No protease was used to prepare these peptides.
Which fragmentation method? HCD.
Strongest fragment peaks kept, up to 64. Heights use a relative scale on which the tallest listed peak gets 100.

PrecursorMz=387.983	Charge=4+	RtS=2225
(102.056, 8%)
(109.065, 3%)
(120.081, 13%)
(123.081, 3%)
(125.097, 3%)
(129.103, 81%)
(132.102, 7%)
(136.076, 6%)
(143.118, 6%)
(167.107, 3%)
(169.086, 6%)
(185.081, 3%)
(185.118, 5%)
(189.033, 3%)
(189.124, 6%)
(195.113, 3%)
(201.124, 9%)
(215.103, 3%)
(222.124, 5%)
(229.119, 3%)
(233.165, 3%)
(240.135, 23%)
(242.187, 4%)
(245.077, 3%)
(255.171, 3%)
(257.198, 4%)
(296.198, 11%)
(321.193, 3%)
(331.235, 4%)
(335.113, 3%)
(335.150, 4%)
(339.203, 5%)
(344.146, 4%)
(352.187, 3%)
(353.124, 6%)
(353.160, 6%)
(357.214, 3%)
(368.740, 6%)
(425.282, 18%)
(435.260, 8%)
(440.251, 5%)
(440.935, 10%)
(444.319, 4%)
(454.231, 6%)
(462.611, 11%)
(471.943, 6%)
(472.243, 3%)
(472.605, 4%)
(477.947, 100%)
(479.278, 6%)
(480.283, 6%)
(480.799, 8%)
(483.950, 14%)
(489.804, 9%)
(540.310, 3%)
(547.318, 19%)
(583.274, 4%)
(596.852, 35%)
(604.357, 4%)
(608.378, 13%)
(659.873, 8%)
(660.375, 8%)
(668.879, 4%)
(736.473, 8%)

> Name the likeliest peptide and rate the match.
VEKVDELKKKYGI 99%

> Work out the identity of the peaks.
102.056	Imm-E
132.102	y1
136.076	Imm-Y
189.124	y2
201.124	a2
229.119	b2
339.203	b3-18
344.146	int(VDE)
352.187	y3
357.214	b3
368.740	y6^2
425.282	y7^2
440.935	y11^3
472.243	int(EKVD)
480.283	y4
480.799	y8-18^2
483.950	y12^3
489.804	y8^2
547.318	y9^2
596.852	y10^2
608.378	y5
736.473	y6

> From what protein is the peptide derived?
Acyl-CoA-binding protein (Dbi, P31786), residues 75 to 87.

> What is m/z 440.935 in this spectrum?
The m/z 440.935 peak is y11^3, meaning the last 11 residues (KVDELKKKYGI), charge 3+.